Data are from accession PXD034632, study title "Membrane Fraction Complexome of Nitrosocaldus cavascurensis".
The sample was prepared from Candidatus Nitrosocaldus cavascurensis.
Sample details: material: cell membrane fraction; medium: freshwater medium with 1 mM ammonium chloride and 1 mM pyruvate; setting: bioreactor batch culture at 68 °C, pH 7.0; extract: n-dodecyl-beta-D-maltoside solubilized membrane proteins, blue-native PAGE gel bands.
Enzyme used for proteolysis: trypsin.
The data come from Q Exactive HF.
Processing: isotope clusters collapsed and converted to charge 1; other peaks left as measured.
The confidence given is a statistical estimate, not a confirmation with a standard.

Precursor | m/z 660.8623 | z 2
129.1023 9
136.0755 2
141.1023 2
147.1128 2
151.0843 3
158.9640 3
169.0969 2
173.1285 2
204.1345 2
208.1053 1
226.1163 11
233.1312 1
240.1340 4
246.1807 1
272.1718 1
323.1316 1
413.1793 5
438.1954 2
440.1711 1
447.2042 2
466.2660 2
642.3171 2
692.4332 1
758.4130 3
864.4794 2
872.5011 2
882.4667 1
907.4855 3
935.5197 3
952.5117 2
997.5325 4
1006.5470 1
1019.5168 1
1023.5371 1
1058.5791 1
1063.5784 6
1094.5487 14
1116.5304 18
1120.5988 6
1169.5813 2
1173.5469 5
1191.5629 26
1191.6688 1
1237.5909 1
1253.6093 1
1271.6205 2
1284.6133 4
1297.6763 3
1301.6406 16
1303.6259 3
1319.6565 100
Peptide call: EKGAAGDLLGYVK
Probability correct: 90%
PTMs: none; Formula: C59H97N15O19; Bonds covered: 9 of 12; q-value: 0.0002; Species: Candidatus Nitrosocaldus; Precursor neutral mass: 1319.710 Da; Stretches of unproven order: G6-D7, G10-Y11
Annotated peaks:
ion	m/z
y1-H2O	129.10
imm Y	136.08
y1	147.11
b2-H2O	240.13
y2	246.18
y4	466.27
y6	692.43
y8	864.48
y9	935.52
y10	1006.55
y11	1063.58
y12	1191.67